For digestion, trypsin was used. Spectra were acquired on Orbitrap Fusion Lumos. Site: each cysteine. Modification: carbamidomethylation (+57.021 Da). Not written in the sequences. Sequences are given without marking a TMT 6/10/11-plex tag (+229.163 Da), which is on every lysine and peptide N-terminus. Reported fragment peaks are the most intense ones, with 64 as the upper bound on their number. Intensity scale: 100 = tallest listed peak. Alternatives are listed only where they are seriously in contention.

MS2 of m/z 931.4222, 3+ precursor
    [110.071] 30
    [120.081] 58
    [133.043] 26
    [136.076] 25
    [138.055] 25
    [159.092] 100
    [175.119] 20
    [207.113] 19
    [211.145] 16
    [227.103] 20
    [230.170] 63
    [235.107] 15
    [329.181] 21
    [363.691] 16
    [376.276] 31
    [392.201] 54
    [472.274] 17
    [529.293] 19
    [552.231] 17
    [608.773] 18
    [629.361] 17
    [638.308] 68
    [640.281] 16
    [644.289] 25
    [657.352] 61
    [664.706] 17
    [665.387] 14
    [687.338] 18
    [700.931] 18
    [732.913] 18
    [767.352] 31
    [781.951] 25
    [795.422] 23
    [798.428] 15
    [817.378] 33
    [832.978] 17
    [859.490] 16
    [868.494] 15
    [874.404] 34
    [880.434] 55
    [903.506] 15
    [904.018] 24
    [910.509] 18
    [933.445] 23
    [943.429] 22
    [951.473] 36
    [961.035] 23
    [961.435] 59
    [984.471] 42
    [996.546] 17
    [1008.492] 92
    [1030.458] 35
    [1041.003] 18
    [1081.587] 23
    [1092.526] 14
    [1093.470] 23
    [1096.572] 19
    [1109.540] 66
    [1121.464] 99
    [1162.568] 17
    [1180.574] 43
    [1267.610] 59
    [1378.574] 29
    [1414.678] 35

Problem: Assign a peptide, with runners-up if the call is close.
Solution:
* NQGQCGSCWAFSATGALEGQMFR - 0.99

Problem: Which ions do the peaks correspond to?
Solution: 175.119 (y1); 638.308 (y5); 767.352 (y6); 880.434 (y7); 951.473 (y8); 1008.492 (y9); 1109.540 (y10); 1180.574 (y11); 1267.610 (y12); 1414.678 (y13); 472.274 (b2); 529.293 (b3); 657.352 (b4); 817.378 (b5); 874.404 (b6); 961.435 (b7); 1121.464 (b8); 1378.574 (b10); 1162.568 (y11-H2O); 943.429 (b7-H2O); 933.445 (a7); 1093.470 (a8); 207.113 (int FS-CO); 235.107 (int FS); 120.081 (Imm-F); 133.043 (Imm-C(cam)); 159.092 (Imm-W); 230.170 (whole tag)

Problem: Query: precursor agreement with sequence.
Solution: A theoretical m/z of 931.4229 puts the error at -0.7 ppm.